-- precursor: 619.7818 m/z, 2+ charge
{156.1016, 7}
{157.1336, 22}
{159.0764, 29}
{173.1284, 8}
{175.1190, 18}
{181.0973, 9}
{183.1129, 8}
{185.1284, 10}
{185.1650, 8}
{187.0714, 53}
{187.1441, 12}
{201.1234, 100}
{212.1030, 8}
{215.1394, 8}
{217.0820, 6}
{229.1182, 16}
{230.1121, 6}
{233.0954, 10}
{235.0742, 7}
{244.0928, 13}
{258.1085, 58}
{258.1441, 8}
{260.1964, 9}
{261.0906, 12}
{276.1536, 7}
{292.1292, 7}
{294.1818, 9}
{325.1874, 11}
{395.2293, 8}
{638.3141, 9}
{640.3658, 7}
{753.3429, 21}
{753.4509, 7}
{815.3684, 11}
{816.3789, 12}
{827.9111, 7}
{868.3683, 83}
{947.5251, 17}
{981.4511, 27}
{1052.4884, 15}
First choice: ADALDDENTFK
Estimated probability: 99%
Chemical formula: C52H79N13O22 | Monoisotopic mass: 1237.5463 Da | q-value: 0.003 | Taxon: Homo sapiens | Observed mass: 1237.549 Da | Residues the ladder does not order: A1-D2, E7-N8, F10-K11
Fragment annotation: 157.1336 is int(AL-CO), 159.0764 is a2, 185.1284 is int(AL), 187.0714 is b2, 201.1234 is int(LD-CO), 229.1182 is int(LD), 230.1121 is a3, 244.0928 is int(EN), 258.1085 is b3, 294.1818 is y2, 395.2293 is y3, 638.3141 is y5, 753.3429 is y6, 868.3683 is y7, 981.4511 is y8, 1052.4884 is y9

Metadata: Sample: Homo sapiens. Sample conditions: material: purified recombinant MRN complex with ATM and DNA; strain: Expi293F (expression host); treatment: BS3 crosslinking with 80 bp dsDNA, ATP and ATM; extract: in-gel trypsin digest. Proteolytic enzyme: trypsin. Which instrument? Orbitrap Exploris 480. Fragments with a clear isotope pattern were recalculated as singly charged ions.